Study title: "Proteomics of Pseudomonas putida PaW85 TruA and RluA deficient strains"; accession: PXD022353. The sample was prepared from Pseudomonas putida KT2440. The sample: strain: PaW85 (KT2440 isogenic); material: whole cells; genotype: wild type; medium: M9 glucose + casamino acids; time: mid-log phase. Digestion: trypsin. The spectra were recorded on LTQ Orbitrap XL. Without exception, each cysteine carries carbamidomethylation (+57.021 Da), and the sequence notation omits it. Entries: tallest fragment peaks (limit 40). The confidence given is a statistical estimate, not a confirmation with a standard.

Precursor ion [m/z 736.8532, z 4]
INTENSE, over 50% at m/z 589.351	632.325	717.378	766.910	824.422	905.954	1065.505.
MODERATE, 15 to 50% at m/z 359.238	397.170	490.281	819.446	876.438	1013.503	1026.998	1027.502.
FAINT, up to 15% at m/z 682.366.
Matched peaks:
y3 +ALR	359.238
y4 +M	490.281
y5 +V	589.351
y7 +TE	819.446
y9 +DM	1065.505
y18-H2O(2+)	1027.502
Sequence: LVEAQSNMAMLTTFNEVDMTEVMALR
Estimated probability: 60%
Also possible: n/a
Measured neutral mass: 2943.384 Da